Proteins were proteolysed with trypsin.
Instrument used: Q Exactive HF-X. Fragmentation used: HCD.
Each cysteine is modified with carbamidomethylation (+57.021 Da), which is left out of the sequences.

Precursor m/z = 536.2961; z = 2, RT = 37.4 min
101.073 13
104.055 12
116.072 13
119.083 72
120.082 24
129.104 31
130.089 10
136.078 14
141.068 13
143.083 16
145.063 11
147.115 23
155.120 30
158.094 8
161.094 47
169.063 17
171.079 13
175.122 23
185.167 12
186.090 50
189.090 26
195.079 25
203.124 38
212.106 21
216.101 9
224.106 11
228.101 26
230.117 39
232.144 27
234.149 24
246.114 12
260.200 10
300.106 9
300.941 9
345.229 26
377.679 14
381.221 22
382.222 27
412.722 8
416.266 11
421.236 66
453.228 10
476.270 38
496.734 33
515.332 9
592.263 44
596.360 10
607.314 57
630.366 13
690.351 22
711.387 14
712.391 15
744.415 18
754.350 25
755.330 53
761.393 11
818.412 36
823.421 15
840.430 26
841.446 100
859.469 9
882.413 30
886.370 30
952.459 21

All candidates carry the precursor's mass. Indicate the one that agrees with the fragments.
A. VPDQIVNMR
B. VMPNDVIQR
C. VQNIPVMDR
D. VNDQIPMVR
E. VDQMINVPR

Answer: B
Ion types: b and y; matched: 1 for A, 7 for B, 1 for C, 1 for D and 1 for E.

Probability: 0.90
Fragment ions: Imm-Q at 101.07; Imm-M at 104.06; y1-NH3 at 158.09; y1 at 175.12; a2 at 203.12; y7-NH3++ at 412.72; y3 at 416.27; y7++ at 421.24; y4 at 515.33; y5 at 630.37; y6 at 744.42; y7 at 841.45
Probably co-isolated: TSGAM(ox)MMLGR [z=2] - b2 at 189.09; y2 at 232.14; b3 at 246.11; y3 at 345.23; y4 at 476.27; y5 at 607.31; y6 at 754.35; y8 at 882.41